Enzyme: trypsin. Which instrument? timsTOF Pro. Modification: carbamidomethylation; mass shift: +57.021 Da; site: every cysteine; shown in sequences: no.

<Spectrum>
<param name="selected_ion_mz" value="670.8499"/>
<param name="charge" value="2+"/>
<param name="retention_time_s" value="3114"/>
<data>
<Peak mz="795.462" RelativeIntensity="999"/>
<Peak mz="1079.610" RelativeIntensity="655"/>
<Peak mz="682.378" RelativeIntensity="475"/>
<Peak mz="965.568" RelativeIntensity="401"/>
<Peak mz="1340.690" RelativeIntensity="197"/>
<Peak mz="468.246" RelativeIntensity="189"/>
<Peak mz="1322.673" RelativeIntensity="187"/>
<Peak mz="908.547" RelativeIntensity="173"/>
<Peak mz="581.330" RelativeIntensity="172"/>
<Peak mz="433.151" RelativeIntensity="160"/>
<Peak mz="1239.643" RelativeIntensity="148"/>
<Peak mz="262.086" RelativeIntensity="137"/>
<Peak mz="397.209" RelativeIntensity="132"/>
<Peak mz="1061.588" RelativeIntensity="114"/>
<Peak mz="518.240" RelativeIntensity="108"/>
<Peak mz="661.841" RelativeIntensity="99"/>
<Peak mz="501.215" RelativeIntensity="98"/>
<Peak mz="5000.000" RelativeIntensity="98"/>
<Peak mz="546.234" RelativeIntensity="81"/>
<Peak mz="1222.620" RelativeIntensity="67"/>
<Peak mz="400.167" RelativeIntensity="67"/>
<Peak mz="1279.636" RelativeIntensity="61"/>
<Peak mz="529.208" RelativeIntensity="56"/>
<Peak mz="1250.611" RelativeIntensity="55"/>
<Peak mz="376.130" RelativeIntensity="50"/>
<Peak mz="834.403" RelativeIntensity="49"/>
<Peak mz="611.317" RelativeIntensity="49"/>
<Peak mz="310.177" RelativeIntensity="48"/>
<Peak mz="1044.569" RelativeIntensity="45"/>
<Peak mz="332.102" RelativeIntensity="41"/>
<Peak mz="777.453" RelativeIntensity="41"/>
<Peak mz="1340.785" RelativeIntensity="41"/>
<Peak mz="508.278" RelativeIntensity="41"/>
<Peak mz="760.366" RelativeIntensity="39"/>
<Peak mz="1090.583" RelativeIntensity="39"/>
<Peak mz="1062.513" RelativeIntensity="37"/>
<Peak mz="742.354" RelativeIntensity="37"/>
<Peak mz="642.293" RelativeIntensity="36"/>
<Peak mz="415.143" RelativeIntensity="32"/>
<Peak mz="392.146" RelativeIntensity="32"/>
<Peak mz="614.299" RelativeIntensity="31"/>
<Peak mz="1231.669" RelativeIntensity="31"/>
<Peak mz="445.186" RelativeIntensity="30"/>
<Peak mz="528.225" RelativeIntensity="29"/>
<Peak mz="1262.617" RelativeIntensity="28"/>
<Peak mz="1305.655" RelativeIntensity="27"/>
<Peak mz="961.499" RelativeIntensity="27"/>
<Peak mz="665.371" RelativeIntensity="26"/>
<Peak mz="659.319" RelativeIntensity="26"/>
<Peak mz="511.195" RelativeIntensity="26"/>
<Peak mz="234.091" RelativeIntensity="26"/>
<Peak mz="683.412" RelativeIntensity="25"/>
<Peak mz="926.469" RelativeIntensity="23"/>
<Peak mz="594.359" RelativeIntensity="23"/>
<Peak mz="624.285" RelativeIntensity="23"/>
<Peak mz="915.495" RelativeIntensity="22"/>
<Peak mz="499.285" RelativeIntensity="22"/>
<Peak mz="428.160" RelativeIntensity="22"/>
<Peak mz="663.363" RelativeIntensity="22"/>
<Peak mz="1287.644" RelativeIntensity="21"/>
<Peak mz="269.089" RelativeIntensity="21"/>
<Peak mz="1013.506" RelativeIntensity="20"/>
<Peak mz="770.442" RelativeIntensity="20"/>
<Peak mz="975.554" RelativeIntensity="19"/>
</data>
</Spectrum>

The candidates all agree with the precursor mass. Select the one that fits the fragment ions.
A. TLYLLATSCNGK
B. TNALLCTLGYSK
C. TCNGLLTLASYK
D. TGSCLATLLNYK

Result: C, TCNGLLTLASYK.

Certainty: 99%
Ions assigned:
mz,ion
234.091,a2
262.086,b2
310.177,y2
332.102,int(CNG)
376.130,b3
397.209,y3
415.143,b4-H2O
433.151,b4
445.186,int(CNGL)
468.246,y4
518.240,a5
528.225,b5-H2O
529.208,b5-NH3
546.234,b5
581.330,y5
611.317,y11-H2O++
642.293,b6-NH3
659.319,b6
661.841,precursor-H2O++
682.378,y6
742.354,b7-H2O
760.366,b7
777.453,y7-H2O
795.462,y7
908.547,y8
965.568,y9
1013.506,b10-H2O
1079.610,y10
1222.620,y11-NH3
1239.643,y11
1340.690,precursor